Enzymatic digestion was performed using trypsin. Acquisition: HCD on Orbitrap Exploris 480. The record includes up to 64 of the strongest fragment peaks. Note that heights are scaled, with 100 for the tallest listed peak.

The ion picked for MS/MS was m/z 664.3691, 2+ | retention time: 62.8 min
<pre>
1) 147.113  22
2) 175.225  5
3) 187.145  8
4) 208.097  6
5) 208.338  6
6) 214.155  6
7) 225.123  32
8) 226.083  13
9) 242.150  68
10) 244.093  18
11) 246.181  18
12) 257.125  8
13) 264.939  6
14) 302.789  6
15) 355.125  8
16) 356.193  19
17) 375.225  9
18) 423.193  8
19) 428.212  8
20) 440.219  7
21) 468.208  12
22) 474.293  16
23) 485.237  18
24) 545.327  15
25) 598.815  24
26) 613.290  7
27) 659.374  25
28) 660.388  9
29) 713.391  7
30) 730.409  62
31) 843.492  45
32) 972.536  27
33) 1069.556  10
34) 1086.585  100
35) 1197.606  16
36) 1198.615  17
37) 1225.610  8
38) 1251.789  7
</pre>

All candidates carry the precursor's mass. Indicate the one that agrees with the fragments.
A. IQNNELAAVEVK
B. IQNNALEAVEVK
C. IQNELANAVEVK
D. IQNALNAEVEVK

Option: C; peptide: IQNELANAVEVK.

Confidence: strong
Identified fragments:
147.113: y1
214.155: a2
225.123: b2-NH3
226.083: int. NE-H2O
242.150: b2
244.093: int. NE
246.181: y2
257.125: int. ANA
356.193: b3
375.225: y3
428.212: int. NELA
468.208: b4-NH3
474.293: y4
485.237: b4
545.327: y5
598.815: y11-H2O^2
659.374: y6
713.391: y7-NH3
730.409: y7
843.492: y8
972.536: y9
1069.556: y10-NH3
1086.585: y10
1197.606: y11-NH3
1198.615: y11-NH3 iso1